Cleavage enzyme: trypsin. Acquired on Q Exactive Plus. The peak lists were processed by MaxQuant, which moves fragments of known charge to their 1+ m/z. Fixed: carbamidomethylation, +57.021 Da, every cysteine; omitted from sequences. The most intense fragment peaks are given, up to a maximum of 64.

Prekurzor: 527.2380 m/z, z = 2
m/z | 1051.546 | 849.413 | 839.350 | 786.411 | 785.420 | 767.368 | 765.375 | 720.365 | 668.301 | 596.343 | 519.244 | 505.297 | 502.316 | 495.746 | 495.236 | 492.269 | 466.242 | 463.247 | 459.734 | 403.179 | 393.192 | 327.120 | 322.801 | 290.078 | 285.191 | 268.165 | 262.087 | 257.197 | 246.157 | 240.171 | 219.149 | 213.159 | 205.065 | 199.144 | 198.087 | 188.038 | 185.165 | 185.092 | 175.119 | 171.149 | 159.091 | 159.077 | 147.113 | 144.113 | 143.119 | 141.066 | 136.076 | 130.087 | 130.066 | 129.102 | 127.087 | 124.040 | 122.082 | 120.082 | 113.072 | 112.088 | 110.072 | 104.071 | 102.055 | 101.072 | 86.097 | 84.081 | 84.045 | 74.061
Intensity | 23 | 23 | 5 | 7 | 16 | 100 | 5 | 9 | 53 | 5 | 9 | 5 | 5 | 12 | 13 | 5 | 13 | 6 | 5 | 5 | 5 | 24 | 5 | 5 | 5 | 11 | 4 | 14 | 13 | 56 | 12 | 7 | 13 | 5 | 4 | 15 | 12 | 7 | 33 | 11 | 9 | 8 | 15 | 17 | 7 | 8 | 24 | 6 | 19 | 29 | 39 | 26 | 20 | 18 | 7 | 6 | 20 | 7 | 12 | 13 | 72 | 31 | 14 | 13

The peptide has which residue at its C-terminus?
R = arginine.

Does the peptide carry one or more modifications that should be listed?
Yes, modified as follows: oxidation on M2 and oxidation on M7.

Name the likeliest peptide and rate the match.
GM(ox)EDIVM(ox)AR
Match confidence: very high

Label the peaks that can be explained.
ion	m/z
y1	175.119
y2	246.157
y3	393.192
y6	720.365
y7	849.413
b2	205.065
y7-CH4SO	785.420
b2-CH4SO	141.066
precursor-CH4SO^2+	495.236
imm. E-H2O	84.045
imm. L/I	86.097
imm. E	102.055
imm. R-NH3	112.088

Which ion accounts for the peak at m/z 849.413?
The peak at m/z 849.413 is assigned to y7, which represents the last 7 residues (EDIVMAR), charge 1+.

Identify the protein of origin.
Spermidine dehydrogenase (ALP65_01369, A0A3M5EWU2), residues 354 to 362 (other genes whose proteins hold it: 6).